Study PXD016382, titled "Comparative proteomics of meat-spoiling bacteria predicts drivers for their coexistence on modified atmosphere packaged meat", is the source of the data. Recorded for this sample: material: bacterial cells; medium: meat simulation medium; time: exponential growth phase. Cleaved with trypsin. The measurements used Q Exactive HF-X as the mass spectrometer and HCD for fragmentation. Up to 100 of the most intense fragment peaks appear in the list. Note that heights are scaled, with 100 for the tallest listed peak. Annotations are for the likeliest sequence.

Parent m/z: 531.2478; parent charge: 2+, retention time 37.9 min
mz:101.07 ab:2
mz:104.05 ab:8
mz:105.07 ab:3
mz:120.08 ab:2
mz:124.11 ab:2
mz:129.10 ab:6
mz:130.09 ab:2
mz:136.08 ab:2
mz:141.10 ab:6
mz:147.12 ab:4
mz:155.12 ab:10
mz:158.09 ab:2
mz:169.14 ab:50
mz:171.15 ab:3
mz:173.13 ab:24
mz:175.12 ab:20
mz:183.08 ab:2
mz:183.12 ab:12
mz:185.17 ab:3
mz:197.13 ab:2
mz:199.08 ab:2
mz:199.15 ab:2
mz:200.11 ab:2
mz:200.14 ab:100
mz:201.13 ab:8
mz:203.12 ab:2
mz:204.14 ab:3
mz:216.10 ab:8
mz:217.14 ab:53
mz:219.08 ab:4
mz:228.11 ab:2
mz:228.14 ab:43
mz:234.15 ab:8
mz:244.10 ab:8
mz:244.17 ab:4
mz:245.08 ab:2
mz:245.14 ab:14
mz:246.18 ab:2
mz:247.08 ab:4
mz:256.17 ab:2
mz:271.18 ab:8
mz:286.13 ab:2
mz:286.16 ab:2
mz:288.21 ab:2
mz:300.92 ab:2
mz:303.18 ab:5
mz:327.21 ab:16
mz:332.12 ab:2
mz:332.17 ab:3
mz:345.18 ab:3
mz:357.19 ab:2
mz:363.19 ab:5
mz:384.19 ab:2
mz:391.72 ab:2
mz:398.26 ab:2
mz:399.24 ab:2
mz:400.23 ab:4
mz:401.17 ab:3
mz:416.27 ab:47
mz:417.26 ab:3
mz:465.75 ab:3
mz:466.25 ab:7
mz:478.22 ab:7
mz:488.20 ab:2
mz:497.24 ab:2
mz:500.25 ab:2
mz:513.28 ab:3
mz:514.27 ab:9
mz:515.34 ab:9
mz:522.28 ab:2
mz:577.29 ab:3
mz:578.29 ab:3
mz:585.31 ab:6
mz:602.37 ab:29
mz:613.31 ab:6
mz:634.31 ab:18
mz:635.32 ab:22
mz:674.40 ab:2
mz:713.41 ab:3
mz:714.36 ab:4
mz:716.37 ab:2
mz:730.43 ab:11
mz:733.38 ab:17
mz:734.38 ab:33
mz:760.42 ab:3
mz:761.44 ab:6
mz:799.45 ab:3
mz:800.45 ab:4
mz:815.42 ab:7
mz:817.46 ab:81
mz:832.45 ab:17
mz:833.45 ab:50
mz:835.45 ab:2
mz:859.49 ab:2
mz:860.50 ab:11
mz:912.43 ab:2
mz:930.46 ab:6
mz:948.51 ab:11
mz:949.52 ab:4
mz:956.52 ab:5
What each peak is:
101.07 → Q immonium
104.05 → M immonium
120.08 → F immonium
136.08 → Y immonium
158.09 → y1-NH3
175.12 → y1
219.08 → a2
247.08 → b2
286.16 → y2-NH3
303.18 → y2
466.25 → y3
613.31 → y4
714.36 → y5
815.42 → y6
912.43 → y7-H2O
930.46 → y7
Best hit: MDTTFYQR 0.90
Modifications: none
Elemental formula: C46H68N12O15S
Theoretical neutral mass: 1060.4648 Da
Precursor mass error: +15.3 ppm
Intensity explained: 8%
Bond coverage: 7 of 7
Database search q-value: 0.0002
Order not fixed by the main ion series: none
Apparently also in the isolation window: NIVVGVDESK (2+, m/z 530.29): y1 147.12, b2 228.14, y2 234.15, b3 327.21, y3 363.19, y4 478.22, y5 577.29, y6 634.31, y7 733.38, y8 832.45